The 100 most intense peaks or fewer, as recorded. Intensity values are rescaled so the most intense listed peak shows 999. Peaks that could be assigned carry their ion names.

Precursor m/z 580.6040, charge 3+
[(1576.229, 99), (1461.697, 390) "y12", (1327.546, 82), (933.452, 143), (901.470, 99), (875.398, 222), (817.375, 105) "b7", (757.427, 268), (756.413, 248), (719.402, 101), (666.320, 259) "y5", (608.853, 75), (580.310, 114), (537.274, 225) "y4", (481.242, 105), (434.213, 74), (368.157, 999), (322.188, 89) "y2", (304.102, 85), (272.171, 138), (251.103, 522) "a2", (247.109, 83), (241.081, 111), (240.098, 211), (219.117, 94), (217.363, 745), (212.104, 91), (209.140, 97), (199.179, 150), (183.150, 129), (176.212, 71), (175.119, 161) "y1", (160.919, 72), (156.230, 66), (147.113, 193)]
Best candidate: DYGRPLDEQESQFR
P(correct): 90%
Modifications: none | Formula: C74H110N22O27 | Calculated monoisotopic mass: 1738.7911 Da | Matched intensity: 26% | Cleavages seen: 6 of 13 | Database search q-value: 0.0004 | Organism: Homo sapiens | Neutral mass: 1738.790 Da

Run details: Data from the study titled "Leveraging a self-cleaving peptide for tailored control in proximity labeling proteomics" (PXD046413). Derived from Homo sapiens. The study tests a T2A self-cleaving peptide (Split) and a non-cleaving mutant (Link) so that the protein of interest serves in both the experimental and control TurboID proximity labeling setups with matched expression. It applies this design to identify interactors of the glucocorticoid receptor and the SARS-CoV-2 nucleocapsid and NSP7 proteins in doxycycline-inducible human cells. The digesting enzyme was trypsin. Spectra from Q Exactive HF. Fragment m/z values are singly charged equivalents where a charge could be assigned, and as recorded otherwise.